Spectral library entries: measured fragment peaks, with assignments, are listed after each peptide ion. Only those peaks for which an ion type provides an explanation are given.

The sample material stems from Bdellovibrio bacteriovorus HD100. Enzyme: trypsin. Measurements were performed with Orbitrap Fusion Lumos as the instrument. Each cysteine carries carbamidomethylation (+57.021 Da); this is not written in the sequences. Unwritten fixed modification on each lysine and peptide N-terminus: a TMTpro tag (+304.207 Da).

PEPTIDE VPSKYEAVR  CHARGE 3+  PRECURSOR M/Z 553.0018
175.119 43 y_1
257.159 4 y_2-NH3
305.214 29 cleaved tag
345.224 31 y_3
376.288 34 a_1
404.283 77 b_1
474.266 4 y_4
510.838 41 b_4++
592.370 20 b_5++
618.849 10 y_8-NH3++
627.361 100 y_8++
637.331 6 y_5
656.890 39 b_6++
692.409 29 b_7++
909.501 9 PSKYE internal
980.531 7 PSKYEA internal
1236.695 6 y_8-NH3
1253.716 71 y_8
Estimated probability: 0.99